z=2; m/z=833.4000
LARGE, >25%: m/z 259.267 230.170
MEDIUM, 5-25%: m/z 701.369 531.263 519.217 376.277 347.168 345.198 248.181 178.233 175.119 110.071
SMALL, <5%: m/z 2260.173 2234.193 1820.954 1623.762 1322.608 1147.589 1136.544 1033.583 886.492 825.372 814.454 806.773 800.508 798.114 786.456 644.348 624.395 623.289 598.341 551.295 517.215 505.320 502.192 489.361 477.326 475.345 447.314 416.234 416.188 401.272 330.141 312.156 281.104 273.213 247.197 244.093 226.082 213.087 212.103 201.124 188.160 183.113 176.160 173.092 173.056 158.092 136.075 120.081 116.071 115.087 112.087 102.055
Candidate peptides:
1. [TMT6plex]-N[Deamidated]ADLGLAFDGDGDR	0.50
2. [TMT6plex]-N[Deamidated]ADIGLAFDGDGDR	0.50
I/L variants: identical fragment masses.
Ions assigned for the leading candidate:
* 175.119 = y1
* 347.168 = y3
* 519.217 = y5
* 345.198 = b1
* 416.234 = b2
* 531.263 = b3
* 644.348 = b4
* 701.369 = b5
* 814.454 = b6
* 1147.589 = b9
* 158.092 = y1-NH3
* 330.141 = y3-NH3
* 502.192 = y5-NH3
* 786.456 = a6
* 112.087 = immonium R-NH3
* 120.081 = immonium F
* 230.170 = cleaved tag

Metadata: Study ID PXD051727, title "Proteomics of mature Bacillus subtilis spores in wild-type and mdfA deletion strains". Sample organism: Bacillus subtilis PY79. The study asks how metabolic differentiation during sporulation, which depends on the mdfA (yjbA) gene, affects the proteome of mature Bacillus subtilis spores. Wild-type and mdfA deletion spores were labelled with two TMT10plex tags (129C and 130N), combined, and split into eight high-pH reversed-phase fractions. Sample conditions: strain: PY79; material: mature spores; extract: high pH reversed-phase peptide fraction; fraction: 1. Digested with trypsin. The data come from Orbitrap Fusion.